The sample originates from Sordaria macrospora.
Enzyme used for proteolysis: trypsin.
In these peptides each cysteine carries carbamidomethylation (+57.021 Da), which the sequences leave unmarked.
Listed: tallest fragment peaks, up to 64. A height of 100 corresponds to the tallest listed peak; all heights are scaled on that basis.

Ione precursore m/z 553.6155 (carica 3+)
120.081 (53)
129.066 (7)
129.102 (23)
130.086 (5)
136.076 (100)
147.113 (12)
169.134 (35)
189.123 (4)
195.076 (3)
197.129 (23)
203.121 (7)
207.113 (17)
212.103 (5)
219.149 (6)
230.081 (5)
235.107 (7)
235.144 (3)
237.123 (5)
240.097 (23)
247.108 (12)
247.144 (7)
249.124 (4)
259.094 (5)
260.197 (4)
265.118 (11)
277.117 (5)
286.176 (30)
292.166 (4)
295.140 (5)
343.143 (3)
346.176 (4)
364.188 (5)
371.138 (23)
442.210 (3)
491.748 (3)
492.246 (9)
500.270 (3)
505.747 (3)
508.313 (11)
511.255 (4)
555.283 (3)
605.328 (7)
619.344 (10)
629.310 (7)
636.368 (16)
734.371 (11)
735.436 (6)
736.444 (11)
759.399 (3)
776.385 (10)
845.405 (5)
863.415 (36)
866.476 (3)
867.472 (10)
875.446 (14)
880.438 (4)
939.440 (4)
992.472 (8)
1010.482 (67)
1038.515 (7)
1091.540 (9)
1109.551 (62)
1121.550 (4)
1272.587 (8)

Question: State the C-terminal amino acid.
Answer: That is alanine (A).

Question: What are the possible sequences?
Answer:
1. AYKELEEFVYTPVA: 99%

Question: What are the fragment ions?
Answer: 136.08 (Y immonium); 1010.48 (b(8)); 1109.55 (b(9)); 120.08 (F immonium); 863.42 (b(7)); 169.13 (internal-PV-28); 286.18 (y(3)); 197.13 (internal-PV); 207.11 (a(2)); 247.11 (internal-YT-18); 734.37 (b(6)); 265.12 (internal-YT); 776.39 (b(13)-18^2); 1091.54 (b(9)-18); 492.25 (b(4)); 992.47 (b(8)-18); 605.33 (b(5)); 247.14 (internal-FV); 235.11 (b(2)); 219.15 (internal-FV-28); 237.12 (internal-YT-28); 259.09 (internal-EE); 277.12 (internal-EF); 845.41 (b(7)-18); 364.19 (internal-VYT); 189.12 (y(2)); 346.18 (b(3)-17); 249.12 (internal-EF-28); 292.17 (internal-YK); 511.26 (internal-FVYT); 505.75 (b(8)^2); 500.27 (internal-KELE); 555.28 (b(9)^2)

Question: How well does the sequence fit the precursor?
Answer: Calc. m/z 553.6153, error +0.4 ppm.

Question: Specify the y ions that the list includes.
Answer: y2 and y3.

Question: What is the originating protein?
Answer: guanylate kinase (SMACR_01050, A0A8S8ZW15), residues 200 to 213.

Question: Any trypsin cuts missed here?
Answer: The missed-cleavage count is 1, with no cut after K3.